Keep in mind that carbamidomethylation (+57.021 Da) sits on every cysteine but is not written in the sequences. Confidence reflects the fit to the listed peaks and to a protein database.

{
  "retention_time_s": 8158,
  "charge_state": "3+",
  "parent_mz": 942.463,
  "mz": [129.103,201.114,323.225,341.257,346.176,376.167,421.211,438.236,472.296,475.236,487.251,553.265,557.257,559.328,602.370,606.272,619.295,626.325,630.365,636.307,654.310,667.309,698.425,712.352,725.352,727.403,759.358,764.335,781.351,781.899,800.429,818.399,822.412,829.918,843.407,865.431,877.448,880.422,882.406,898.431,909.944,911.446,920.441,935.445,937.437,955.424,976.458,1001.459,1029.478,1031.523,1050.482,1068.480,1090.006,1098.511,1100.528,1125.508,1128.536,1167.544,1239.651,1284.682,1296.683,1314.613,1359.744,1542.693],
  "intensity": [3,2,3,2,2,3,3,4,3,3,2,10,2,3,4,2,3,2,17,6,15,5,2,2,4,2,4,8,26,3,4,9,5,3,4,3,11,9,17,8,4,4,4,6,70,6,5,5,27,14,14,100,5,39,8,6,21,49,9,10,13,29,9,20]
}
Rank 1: KVIMSAPPKDDTPMFVMGVNNDQYK
Conf.: 99%
PTMs: none | Chemical formula: C124H197N31O38S3 | Calculated mass: 2824.3598 Da | Matched intensity: 68% | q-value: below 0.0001 | Measured neutral mass: 2824.367 Da | Order taken from the database: K1-I3, K9-T12, P13-M14, Q23-K25
Annotation: y9 1068.480; y8 937.437; y10 1167.544; y19++ 1098.511; y11 1314.613; y6 781.351; b21-NH3++ 1128.536; y13 1542.693; b6 630.365; internal PPKDDT 654.310; y9-H2O 1050.482; y4 553.265; y7 880.422; y20-NH3++ 1125.508; y17++ 1001.459; y19-NH3++ 1090.006; y5 667.309; a6 602.370; y3 438.236; b15++ 829.918; y1-H2O 129.103; b5 559.328; internal PMF 376.167; b4 472.296; y3-NH3 421.211; internal PMFV 475.236; internal PKDDT 557.257; b3 341.257

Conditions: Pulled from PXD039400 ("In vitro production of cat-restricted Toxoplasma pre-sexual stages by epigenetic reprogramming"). The study covers Homo sapiens and Toxoplasma gondii RH. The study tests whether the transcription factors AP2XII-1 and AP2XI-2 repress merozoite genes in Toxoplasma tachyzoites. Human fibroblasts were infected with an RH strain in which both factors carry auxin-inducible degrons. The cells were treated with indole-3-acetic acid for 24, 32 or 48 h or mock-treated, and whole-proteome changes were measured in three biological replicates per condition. Proteins were cut into peptides with trypsin. Acquisition was done on Q Exactive HF.